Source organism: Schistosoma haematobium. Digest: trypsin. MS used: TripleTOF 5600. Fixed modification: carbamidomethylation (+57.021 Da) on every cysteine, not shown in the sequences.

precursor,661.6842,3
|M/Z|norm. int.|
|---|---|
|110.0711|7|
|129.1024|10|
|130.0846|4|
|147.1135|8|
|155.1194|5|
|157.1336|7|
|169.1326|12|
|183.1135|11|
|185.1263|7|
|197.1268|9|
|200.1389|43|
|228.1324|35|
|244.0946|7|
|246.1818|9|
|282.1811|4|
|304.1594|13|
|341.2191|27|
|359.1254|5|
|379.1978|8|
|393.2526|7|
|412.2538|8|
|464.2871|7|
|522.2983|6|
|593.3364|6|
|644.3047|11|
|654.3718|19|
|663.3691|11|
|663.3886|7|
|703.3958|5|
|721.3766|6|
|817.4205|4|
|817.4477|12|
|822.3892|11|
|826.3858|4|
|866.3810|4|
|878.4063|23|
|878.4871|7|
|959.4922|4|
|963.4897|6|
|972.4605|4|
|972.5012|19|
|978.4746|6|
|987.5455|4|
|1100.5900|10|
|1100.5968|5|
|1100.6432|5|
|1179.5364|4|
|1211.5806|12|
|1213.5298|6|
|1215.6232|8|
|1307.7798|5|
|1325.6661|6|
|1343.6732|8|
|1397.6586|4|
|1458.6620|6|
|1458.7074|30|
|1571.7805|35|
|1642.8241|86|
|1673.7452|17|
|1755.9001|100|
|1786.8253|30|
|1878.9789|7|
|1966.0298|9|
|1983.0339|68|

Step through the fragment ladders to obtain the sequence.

The neutral mass calculated from the precursor m/z 661.6842 and charge 3+ is 1982.031 Da.

y series, read from the C-terminus, beginning at water plus a proton (19.018):
y1 147.1135: +128.0957 = K
y2 246.1818: +99.0683 = V
y3 393.2526: +147.0708 = F
y4 522.2983: +129.0457 = E
y5 593.3364: +71.0381 = A
y6 721.3766: +128.0402 = Q
y ion 1100.5900: +379.2134 = an unread stretch
y ion 1215.6232: +115.0332 = D
y ion 1343.6732: +128.0500 = Q
y ion 1458.7074: +115.0342 = D
y ion 1571.7805: +113.0731 = L/I
y ion 1642.8241: +71.0436 = A
y ion 1755.9001: +113.0760 = L/I
Remainder from the last y ion to MH+: 227.14 = a gap, perhaps A + R, or L/I + N, or Q + V

b series, reading in from the N-terminus, initial value a proton (1.007):
b2 228.1324: +227.1251 = a gap, perhaps A + R, or L/I + N, or Q + V
b3 341.2191: +113.0867 = L/I
b4 412.2538: +71.0347 = A

Sequence with mass gaps: <227.1251>LALDQD<379.2134>QAEFVK. I and L are not distinguished.

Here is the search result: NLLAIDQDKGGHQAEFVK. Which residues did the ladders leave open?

The gap of 227.1251 is NL, calculated 227.127.
The gap of 379.2134 is KGGH, calculated 379.197.
Whole peptide: calculated 1982.022 Da, measured 1982.031.

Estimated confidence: very high
Annotated peaks: {"imm. H": 110.0711, "y1-H2O": 129.1024, "y1-NH3": 130.0846, "y1": 147.1135, "y3++": 197.1268, "a2": 200.1389, "b2": 228.1324, "internal DQ": 244.0946, "y2": 246.1818, "b3": 341.2191, "y3": 393.2526, "b4": 412.2538, "y4": 522.2983, "y5": 593.3364, "y6": 721.3766, "y9": 972.5012, "y10": 1100.5900, "y11": 1215.6232, "y12-H2O": 1325.6661, "y12": 1343.6732, "y13": 1458.7074, "y14": 1571.7805, "y15": 1642.8241, "y16": 1755.9001, "parent": 1983.0339}